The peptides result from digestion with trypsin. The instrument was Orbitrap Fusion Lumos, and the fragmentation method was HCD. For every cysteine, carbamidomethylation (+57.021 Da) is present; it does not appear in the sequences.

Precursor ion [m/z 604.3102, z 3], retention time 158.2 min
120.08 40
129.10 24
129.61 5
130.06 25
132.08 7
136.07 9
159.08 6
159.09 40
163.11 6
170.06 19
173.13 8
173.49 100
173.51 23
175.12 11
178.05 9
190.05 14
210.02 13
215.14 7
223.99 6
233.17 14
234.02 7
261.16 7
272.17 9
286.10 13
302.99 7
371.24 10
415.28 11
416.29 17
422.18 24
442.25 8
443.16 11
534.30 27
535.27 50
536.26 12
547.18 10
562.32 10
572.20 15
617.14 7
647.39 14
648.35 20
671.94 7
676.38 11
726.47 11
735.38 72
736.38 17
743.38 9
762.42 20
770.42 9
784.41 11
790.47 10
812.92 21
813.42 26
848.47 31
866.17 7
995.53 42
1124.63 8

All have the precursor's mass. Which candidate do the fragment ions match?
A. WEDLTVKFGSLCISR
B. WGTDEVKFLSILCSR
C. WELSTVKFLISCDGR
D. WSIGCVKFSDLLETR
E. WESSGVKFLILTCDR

B, sequence WGTDEVKFLSILCSR. The number of matched b and y ions is 5 for A, 11 for B, 3 for C, 2 for D and 2 for E.

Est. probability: 99%
Fragment ions:
y_6 735.38
y_4 535.27
y_8 995.53
immonium W 159.09
immonium F 120.08
y_7 848.47
y_14++ isotope 813.42
y_3 422.18
y_14++ 812.92
y_5 648.35
y_13++ 784.41
y_11++ 676.38
y_1 175.12
y_9++ 562.32